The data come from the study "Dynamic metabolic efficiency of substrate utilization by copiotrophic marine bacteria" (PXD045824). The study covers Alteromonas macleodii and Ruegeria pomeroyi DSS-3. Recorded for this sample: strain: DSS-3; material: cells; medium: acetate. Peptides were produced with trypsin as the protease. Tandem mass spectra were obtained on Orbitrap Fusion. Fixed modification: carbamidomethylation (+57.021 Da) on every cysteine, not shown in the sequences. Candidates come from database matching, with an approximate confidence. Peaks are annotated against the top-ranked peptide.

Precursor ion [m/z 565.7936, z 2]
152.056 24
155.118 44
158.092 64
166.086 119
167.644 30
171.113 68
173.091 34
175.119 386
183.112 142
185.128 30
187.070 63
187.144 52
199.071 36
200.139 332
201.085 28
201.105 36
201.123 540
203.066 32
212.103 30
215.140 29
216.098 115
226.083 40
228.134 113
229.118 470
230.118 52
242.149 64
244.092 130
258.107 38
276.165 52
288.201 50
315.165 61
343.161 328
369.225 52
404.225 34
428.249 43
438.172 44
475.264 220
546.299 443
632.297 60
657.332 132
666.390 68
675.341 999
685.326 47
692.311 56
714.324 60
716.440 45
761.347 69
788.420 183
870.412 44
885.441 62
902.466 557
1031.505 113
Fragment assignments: {"175.12": "y1", "276.17": "y2", "404.23": "y3", "475.26": "y4", "546.30": "y5", "675.34": "y6", "788.42": "y7", "902.47": "y8", "1031.51": "y9", "229.12": "b2", "343.16": "b3", "158.09": "y1-NH3", "657.33": "y6-H2O", "885.44": "y8-NH3", "201.12": "a2", "315.17": "a3", "173.09": "int. EA-CO", "200.14": "int. NI-CO", "201.09": "int. EA", "216.10": "int. EN-CO", "226.08": "int. EN-H2O", "228.13": "int. NI", "244.09": "int. EN"}
Match: VENIEAAQTR
P(correct): 99%
Runners-up: -
Theoretical neutral mass: 1129.5728 Da; Error: -0.1 ppm; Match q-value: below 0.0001; Protein: HAD-superfamily hydrolase, subfamily IA, variant 1 family protein (SPO3822, Q5LLU9); Protein positions: 168-177; Taxon: Ruegeria pomeroyi; Neutral mass: 1129.573 Da